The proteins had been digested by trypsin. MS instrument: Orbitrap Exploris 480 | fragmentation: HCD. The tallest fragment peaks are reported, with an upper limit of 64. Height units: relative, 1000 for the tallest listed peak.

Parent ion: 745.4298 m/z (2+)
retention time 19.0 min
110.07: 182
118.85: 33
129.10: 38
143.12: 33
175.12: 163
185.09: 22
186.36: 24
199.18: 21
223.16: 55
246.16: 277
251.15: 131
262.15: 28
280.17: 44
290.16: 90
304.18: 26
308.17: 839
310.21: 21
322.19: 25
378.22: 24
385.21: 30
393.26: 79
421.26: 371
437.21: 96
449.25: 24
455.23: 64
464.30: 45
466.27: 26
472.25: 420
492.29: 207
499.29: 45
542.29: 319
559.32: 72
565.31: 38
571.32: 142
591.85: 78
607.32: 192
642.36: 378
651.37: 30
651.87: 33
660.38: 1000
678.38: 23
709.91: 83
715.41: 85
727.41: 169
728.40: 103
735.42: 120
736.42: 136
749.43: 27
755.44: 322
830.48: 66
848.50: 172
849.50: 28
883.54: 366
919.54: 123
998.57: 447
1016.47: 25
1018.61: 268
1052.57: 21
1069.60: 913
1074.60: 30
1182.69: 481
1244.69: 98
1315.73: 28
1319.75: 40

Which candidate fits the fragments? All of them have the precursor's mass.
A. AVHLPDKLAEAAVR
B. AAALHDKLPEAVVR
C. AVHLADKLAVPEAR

Pick C, AVHLADKLAVPEAR. Per candidate, the matched b and y ions number 11 for A, 3 for B and 24 for C.

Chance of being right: 99%
Fragment assignments: 110.07 [imm H], 143.12 [a2], 175.12 [y1], 223.16 [internal HL-CO], 246.16 [y2], 251.15 [internal HL], 290.16 [b3-H2O], 308.17 [b3], 322.19 [internal HLA], 393.26 [a4], 421.26 [b4], 455.23 [y4-NH3], 464.30 [a5], 472.25 [y4], 492.29 [b5], 571.32 [y5], 591.85 [y11^2], 607.32 [b6], 642.36 [y6], 651.37 [y12-H2O^2], 651.87 [y12-H2O^2+i], 660.38 [y12^2], 709.91 [y13^2], 735.42 [b7], 736.42 [prec-H2O^2], 755.44 [y7], 830.48 [b8-H2O], 848.50 [b8], 883.54 [y8], 919.54 [b9], 998.57 [y9], 1018.61 [b10], 1052.57 [y10-NH3], 1069.60 [y10], 1182.69 [y11], 1244.69 [b12], 1315.73 [b13], 1319.75 [y12]